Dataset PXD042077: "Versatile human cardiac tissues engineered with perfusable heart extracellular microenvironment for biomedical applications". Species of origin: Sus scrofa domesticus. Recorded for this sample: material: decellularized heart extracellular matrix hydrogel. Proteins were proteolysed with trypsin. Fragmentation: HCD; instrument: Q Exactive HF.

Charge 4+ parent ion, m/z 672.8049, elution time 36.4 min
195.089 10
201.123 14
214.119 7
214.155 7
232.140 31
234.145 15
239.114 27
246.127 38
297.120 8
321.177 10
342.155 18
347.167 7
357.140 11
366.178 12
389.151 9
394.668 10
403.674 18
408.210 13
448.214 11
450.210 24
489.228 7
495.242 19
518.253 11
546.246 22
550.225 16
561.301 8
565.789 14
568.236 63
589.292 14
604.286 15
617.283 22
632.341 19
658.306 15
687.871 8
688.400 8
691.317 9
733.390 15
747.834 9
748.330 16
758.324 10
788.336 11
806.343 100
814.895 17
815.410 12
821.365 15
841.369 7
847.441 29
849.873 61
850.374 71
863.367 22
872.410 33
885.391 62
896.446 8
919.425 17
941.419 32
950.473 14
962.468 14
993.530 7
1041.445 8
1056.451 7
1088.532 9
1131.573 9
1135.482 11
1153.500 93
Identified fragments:
| m/z | ion |
|---|---|
| 234.145 | y2 |
| 321.177 | y3 |
| 408.210 | y4 |
| 495.242 | y5 |
| 658.306 | y6 |
| 941.419 | y9 |
| 1056.451 | y10 |
| 1153.500 | y11 |
| 747.834 | y13^2 |
| 821.365 | y14^2 |
| 849.873 | y15^2 |
| 885.391 | y16^2 |
| 239.114 | b2 |
| 450.210 | b5 |
| 604.286 | b7 |
| 691.317 | b8 |
| 806.343 | b9 |
| 403.674 | b9^2 |
| 919.425 | b10 |
| 1135.482 | y11-H2O |
| 841.369 | y15-NH3^2 |
| 788.336 | b9-H2O |
| 394.668 | b9-H2O^2 |
| 342.155 | int(FH(+57.02)) |
| 357.140 | int(PGSD) |
| 366.178 | int(PGGPG) |
| 489.228 | int(FFH(+57.02)) |
| 546.246 | int(GFFH(+57.02)) |
| 850.374 | y15^2+i |
Putative peptide: THPGGPGSDLAGFFH(+57.02)PDGPEYSSSSK
Probability correct: 0.70
Lower-ranked matches: none
Neutral mass: 2687.190 Da